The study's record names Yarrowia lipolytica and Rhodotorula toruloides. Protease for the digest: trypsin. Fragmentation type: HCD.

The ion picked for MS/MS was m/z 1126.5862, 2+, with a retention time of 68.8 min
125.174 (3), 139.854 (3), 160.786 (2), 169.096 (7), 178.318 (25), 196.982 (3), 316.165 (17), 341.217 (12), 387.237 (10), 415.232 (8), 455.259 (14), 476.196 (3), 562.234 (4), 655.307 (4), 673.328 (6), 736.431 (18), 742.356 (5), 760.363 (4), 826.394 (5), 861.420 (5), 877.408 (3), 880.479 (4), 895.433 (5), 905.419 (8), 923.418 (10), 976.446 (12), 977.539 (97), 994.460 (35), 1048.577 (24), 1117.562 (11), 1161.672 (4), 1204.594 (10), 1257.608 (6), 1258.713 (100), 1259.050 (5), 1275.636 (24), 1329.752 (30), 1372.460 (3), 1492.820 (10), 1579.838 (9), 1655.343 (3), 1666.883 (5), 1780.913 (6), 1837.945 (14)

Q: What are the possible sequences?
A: PAFVGGGSSYAPLAPGSPALGGPPK
P(correct): 99%

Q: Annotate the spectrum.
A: 169.096 -> b2 | 316.165 -> b3 | 341.217 -> y3 | 387.237 -> a4 | 415.232 -> b4 | 455.259 -> y5 | 655.307 -> b8-H2O | 673.328 -> b8 | 736.431 -> y8 | 742.356 -> b9-H2O | 760.363 -> b9 | 880.479 -> y10 | 895.433 -> a10 | 905.419 -> b10-H2O | 923.418 -> b10 | 976.446 -> b11-H2O | 977.539 -> y11 | 994.460 -> b11 | 1048.577 -> y12 | 1117.562 -> precursor-H2O^2 | 1161.672 -> y13 | 1204.594 -> b13 | 1257.608 -> b14-H2O | 1258.713 -> y14 | 1275.636 -> b14 | 1329.752 -> y15 | 1492.820 -> y16 | 1579.838 -> y17 | 1666.883 -> y18 | 1780.913 -> y20 | 1837.945 -> y21